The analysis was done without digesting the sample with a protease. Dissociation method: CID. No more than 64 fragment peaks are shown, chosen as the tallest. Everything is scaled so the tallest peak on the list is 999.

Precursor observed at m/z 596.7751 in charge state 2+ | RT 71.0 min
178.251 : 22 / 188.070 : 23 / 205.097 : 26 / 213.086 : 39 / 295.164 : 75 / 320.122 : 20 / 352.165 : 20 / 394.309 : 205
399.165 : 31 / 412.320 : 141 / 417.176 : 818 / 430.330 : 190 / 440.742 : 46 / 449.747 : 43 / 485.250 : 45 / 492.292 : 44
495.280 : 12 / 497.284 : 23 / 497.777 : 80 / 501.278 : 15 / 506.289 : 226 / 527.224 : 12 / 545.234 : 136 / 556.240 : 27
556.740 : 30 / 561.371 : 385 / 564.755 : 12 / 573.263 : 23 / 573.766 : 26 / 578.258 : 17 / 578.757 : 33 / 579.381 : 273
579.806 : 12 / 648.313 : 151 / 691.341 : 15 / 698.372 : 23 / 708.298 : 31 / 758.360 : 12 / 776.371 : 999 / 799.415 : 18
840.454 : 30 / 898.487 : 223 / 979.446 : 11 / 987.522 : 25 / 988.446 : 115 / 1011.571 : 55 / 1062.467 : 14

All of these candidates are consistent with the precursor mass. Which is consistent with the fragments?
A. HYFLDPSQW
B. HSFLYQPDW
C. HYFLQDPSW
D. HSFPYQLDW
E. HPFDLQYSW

It is B, HSFLYQPDW.

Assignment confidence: confident
Fragment ions: y1 at 205.097; internal PD at 213.086; y2 at 320.122; y3-18 at 399.165; y3 at 417.176; b4 at 485.250; y4-18 at 527.224; y4 at 545.234; b5 at 648.313; y5 at 708.298; b6-18 at 758.360; b6 at 776.371; b8 at 988.446